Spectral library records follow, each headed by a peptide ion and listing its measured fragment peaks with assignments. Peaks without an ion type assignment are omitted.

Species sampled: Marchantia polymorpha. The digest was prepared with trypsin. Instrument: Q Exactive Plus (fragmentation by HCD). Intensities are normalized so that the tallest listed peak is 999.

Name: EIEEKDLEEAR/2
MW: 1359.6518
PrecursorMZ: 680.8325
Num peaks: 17
102.056 214 a1
175.119 240 y1
215.138 543 a2
243.134 166 b2
246.155 372 y2
372.179 78 b3
375.198 113 y3
430.727 79 y7(2+)
550.762 371 y9-H2O(2+)
559.768 115 y9(2+)
616.321 142 y10(2+)
617.330 276 y5
671.826 999 p-H2O(2+)
732.349 576 y6
860.450 269 y7
989.492 182 y8
1118.535 277 y9
How sure: 0.99

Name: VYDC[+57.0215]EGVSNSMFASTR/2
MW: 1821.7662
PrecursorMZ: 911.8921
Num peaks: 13
136.075 333 Imm-Y
175.119 234 y1
235.144 303 a2
263.139 137 b2
378.163 135 b3
434.234 249 y4
581.302 235 y5
799.377 132 y7
1000.443 999 y9
1099.515 215 y10
1156.533 584 y11
1285.582 219 y12
1445.619 131 y13
How sure: 0.99

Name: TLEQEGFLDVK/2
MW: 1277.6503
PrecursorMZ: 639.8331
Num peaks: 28
101.071 65 Imm-Q
102.055 39 Imm-E
120.081 47 Imm-F
129.102 54 y1-H2O
130.086 46 y1-NH3
147.113 110 y1
187.144 999 a2
197.128 25 b2-H2O
215.139 382 b2
240.097 122 internal EQ-H2O
243.134 30 internal LE
246.181 170 y2
258.108 60 internal EQ
344.181 52 b3
361.207 122 y3
433.206 23 internal GFLD
459.237 31 y8-H2O(2+)
474.291 99 y4
524.250 21 y9-NH3(2+)
621.356 37 y5
678.381 176 y6
789.409 35 y7-H2O
807.423 165 y7
917.479 23 y8-H2O
918.454 108 b8
935.479 89 y8
1046.514 72 y9-H2O
1064.523 255 y9
How sure: 0.99